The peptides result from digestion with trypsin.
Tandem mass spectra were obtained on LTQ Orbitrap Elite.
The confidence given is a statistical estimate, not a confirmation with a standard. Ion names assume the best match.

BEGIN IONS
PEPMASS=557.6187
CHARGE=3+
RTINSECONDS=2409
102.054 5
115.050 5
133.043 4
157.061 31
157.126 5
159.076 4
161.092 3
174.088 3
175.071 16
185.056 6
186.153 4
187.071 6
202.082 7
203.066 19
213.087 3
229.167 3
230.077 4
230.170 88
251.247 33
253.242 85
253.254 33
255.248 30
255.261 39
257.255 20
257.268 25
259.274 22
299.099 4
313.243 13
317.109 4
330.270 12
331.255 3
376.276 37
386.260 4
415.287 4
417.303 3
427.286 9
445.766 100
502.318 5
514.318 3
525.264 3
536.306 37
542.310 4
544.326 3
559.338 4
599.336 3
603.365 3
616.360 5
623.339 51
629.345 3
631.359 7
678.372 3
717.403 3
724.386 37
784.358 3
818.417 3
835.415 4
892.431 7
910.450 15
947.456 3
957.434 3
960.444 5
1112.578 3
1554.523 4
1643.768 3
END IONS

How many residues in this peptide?
A total of 11 residues.

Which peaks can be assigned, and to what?
immonium E: 102.054
immonium C(cam): 133.043
a2: 175.071
b2-18: 185.056
b2: 203.066
intact tag: 230.170
b3-18: 299.099
b3: 317.109
y1: 376.276
internal SK[+229.1629]G: 502.318
y2: 536.306
internal K[+229.1629]GE: 544.326
internal NSK[+229.1629]: 559.338
internal NSK[+229.1629]G: 616.360
y3: 623.339
internal SK[+229.1629]GE: 631.359
y4: 724.386
b6: 818.417
y5-18: 835.415
y6-18: 892.431
y6: 910.450
b7: 947.456

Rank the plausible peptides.
SDNSK[+229.1629]GETSC[+57.0215]K[+229.1629]
Assignment confidence: 99%